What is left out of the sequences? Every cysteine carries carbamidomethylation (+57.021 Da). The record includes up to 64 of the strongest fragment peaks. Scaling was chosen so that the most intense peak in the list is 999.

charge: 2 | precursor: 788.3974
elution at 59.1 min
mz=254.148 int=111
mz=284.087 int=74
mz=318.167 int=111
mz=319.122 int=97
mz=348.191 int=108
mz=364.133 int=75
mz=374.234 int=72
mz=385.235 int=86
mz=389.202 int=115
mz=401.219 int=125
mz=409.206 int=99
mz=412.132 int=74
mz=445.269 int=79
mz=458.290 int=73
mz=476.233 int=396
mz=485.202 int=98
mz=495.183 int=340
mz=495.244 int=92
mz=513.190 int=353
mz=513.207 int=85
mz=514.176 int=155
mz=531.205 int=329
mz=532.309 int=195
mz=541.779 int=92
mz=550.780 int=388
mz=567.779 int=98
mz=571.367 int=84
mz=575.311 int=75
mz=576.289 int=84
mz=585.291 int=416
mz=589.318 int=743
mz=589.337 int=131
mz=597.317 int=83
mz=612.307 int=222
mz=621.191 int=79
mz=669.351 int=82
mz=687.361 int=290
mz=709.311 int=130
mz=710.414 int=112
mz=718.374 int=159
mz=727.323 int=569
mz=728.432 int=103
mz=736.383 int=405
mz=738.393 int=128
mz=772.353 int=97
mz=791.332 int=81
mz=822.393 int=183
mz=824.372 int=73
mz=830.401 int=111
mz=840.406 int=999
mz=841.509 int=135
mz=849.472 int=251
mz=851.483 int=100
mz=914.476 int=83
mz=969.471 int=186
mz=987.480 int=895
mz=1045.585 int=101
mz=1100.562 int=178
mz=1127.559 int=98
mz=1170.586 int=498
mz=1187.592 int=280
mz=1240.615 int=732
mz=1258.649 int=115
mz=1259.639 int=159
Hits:
  EGDQTPVLFLSALGE: 0.99
PTMs: none; Precursor error: -1.6 ppm; Intensity explained: 57%; Backbone bonds with an ion: 7 of 14; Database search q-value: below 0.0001; Protein: Two-component response regulator (CCNA_02845, A0A0H3CD88); Residues: 69-83; Species: Caulobacter vibrioides; Observed mass: 1574.780 Da; Order not shown by the fragments: E1-T5, P6-V7, L13-E15
Peak labels: b_3-H2O at 284.087, y_3 at 318.167, FLS internal at 348.191, y_4 at 389.202, y_5 at 476.233, b_5-H2O at 513.190, b_5-NH3 at 514.176, b_5 at 531.205, y_6 at 589.318, b_7-H2O at 709.311, y_7-H2O at 718.374, b_7 at 727.323, y_7 at 736.383, b_8-H2O at 822.393, b_8 at 840.406, y_8 at 849.472, b_9-H2O at 969.471, b_9 at 987.480, y_10 at 1045.585, b_10 at 1100.562, b_11 at 1187.592, b_12-H2O at 1240.615

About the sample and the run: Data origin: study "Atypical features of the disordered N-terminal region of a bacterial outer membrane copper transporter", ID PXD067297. Sample source (organism): Caulobacter vibrioides NA1000. Experimental condition: strain: NA1000; medium: PYE. The protease used was trypsin. Instrument | timsTOF Pro.